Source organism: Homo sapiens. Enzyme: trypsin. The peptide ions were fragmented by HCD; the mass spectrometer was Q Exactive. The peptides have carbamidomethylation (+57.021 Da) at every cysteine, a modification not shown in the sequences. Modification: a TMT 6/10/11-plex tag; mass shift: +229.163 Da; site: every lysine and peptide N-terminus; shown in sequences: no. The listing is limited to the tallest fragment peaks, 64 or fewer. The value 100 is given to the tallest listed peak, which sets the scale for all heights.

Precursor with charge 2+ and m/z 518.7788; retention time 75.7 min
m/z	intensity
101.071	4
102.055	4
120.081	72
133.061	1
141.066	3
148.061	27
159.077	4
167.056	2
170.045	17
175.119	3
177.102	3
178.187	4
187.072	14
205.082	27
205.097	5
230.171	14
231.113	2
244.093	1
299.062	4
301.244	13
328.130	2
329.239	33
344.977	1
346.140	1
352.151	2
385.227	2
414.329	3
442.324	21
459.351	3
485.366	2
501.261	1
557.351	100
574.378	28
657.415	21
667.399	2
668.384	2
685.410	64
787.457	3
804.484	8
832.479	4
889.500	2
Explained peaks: 101.071: imm. Q, 102.055: imm. E, 120.081: imm. F, 148.061: y1, 177.102: int FG-CO, 187.072: y2-H2O, 205.082: y2, 205.097: int FG, 230.171: intact tag, 244.093: int DQ, 301.244: a1, 329.239: b1, 352.151: y3, 414.329: a2, 442.324: b2, 557.351: b3, 657.415: a4, 667.399: b4-H2O, 668.384: b4-NH3, 685.410: b4, 804.484: a5, 832.479: b5, 889.500: b6
Candidate: VIDQFGE - 0.80; VLDQFGE - 0.15
I/L variants: identical fragment masses.